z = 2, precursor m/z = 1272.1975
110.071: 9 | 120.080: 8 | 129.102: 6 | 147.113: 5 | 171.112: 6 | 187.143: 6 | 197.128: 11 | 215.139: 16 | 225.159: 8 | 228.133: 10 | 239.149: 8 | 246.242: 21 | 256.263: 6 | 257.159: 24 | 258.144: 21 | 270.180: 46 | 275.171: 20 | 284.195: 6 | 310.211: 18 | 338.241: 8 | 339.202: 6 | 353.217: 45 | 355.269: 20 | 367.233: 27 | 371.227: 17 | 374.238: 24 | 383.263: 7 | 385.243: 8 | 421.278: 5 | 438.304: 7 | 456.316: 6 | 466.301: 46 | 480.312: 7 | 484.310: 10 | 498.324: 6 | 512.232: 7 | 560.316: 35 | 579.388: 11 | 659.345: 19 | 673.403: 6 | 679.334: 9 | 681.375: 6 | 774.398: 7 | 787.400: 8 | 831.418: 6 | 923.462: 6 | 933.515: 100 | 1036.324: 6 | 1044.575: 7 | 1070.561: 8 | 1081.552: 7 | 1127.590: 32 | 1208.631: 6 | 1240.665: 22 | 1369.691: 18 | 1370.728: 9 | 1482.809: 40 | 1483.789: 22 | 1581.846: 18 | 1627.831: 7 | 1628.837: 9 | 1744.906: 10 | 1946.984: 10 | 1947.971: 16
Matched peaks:
110.071,imm. H
129.102,a2
147.113,y1
171.112,int. GI
187.143,int. LT-CO
197.128,int. LT-H2O
215.139,int. LT
228.133,int. VQ
257.159,y2-H2O
258.144,y2-NH3
270.180,b3
275.171,y2
284.195,int. GIL
355.269,a4
374.238,y3
383.263,b4
385.243,int. GILT
456.316,a5
466.301,b5-H2O
484.310,b5
560.316,y4
579.388,b6-H2O
673.403,y5
933.515,y7
1070.561,y8
1127.590,y9
1240.665,y10
1482.809,y12
1946.984,y16
Sequence: VGILTLSDYVLELGHPYLWVQK, very strong, 99%
Calculated mass: 2542.3835 Da | Share of listed intensity explained: 59% | Bond coverage: 14 of 21 | Protein: THO complex subunit 5 (THOC5, Q13769)

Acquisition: The sample originates from Homo sapiens. Sample details: run type: fraction series; strain: MHCC97H; material: cells; health: hepatocellular carcinoma; method: Q Exactive, data-dependent LC-MS/MS. Fragmentation | HCD.